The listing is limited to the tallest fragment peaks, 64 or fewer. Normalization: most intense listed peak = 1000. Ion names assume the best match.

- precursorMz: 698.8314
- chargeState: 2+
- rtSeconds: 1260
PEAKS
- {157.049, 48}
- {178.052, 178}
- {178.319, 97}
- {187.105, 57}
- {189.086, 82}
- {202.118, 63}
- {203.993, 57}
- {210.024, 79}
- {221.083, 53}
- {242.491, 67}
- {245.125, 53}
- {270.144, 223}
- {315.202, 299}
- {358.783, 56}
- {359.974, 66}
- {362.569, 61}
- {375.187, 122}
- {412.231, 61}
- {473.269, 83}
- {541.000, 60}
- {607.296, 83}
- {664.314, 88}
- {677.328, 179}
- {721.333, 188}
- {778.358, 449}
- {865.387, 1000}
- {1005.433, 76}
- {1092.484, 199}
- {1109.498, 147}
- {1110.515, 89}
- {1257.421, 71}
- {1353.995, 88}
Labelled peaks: none made
Match: no peptide assigned
Measured neutral mass: 1395.648 Da

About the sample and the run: Cleavage enzyme: trypsin. The fragmentation method was HCD, and the measurements were made on LTQ Orbitrap Elite.